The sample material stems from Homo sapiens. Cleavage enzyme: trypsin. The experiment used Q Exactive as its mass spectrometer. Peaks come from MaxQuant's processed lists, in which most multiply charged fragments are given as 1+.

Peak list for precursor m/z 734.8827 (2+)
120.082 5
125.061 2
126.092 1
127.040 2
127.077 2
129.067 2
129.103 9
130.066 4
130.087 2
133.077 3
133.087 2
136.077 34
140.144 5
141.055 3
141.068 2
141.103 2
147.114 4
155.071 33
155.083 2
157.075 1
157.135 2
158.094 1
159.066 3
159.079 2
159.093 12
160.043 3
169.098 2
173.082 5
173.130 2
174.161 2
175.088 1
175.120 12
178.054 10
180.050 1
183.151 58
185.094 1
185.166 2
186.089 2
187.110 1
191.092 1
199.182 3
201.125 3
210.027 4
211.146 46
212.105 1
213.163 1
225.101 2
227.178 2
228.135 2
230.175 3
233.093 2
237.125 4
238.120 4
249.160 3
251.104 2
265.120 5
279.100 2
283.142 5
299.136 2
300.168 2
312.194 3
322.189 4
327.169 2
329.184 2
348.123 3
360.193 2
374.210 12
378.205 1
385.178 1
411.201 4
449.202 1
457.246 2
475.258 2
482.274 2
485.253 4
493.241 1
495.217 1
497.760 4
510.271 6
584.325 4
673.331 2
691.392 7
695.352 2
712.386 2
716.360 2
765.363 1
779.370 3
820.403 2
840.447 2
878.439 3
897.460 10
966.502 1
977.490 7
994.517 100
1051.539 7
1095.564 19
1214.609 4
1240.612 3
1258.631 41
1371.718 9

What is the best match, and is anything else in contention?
{"PLYTPGQQVYFR": 0.99}

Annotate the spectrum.
120.082,F immonium
136.077,Y immonium
155.083,int(PG)
158.094,y1-NH3
175.120,y1
183.151,a2
186.089,int(GQ)
211.146,b2
228.135,int(QV)
237.125,int(YT-CO)
265.120,int(YT)
283.142,int(PGQ)
322.189,y2
360.193,int(LYT-H2O)
374.210,b3
378.205,int(LYT)
411.201,int(PGQQ)
457.246,b4-H2O
475.258,b4
485.253,y3
497.760,y8++
510.271,int(PGQQV)
584.325,y4
673.331,int(PGQQVY)
695.352,y5-NH3
712.386,y5
840.447,y6
897.460,y7
966.502,b9-H2O
977.490,y8-NH3
994.517,y8
1095.564,y9
1240.612,y10-H2O
1258.631,y10
1371.718,y11

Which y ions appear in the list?
y1, y2, y3, y4, y5, y6, y7, y8, y9, y10 and y11.

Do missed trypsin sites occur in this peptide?
None.

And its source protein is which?
Alpha-2-macroglobulin-like protein 1 (A2ML1, A8K2U0), residues 129 to 140.

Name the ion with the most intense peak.
m/z 994.517 corresponds to y8, i.e. the last 8 residues (PGQQVYFR), charge 1+.